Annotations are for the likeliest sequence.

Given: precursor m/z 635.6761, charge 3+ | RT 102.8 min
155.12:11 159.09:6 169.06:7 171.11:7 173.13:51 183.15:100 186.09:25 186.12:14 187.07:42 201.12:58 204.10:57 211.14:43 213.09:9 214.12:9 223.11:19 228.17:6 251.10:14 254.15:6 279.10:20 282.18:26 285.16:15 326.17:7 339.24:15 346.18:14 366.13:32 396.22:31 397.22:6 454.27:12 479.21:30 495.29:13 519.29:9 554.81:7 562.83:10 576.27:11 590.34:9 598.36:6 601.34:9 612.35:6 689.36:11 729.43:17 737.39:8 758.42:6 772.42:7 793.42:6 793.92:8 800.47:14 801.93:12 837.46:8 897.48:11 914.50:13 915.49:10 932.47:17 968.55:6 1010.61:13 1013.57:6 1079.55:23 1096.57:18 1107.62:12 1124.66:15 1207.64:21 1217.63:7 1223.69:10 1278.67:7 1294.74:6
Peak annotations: 204.10 = y2 | 601.34 = y6 | 201.12 = b2 | 479.21 = b4 | 576.27 = b5 | 689.36 = b6 | 932.47 = b8 | 1079.55 = b9 | 1207.64 = b10 | 801.93 = b14^2 | 186.09 = y2-H2O | 187.07 = y2-NH3 | 285.16 = y3-H2O | 346.18 = b3-H2O | 793.42 = b14-NH3^2 | 173.13 = a2 | 282.18 = internal-PIA | 326.17 = internal-DPI | 339.24 = internal-PIK | 366.13 = internal-SYD | 396.22 = internal-PIAN | 454.27 = internal-DPIK | 495.29 = internal-PIANV | 519.29 = internal-KDFK | 729.43 = internal-PIKDFK | 793.92 = b14-NH3^2 M+1
Leading candidate: LSYDPIKDFKPIANVAN
Assignment confidence: confident
Modified residues: none
Chemical formula: C88H137N21O26
Calculated mass: 1904.0044 Da
Error: +1.1 ppm
Share of listed intensity explained: 54%
Bond coverage: 10 of 16
Protein: Extra-cytoplasmic Solute Receptor protein (bug, Q1LR19)
Protein positions: 109-125
Observed mass: 1904.006 Da
Cleavage: one end was not made by the enzyme
Order not fixed by the main ion series: L1-S2, Y3-D4, K7-D8, I12-N14, A16-N17

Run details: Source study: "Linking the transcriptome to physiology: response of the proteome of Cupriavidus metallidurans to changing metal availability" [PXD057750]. The sample was obtained from Cupriavidus metallidurans CH34. Sample conditions: medium: Tris-buffered mineral salt medium with sodium gluconate. The proteins underwent trypsin digestion. For these measurements the instrument was Orbitrap Exploris 480 and fragmentation was done by HCD.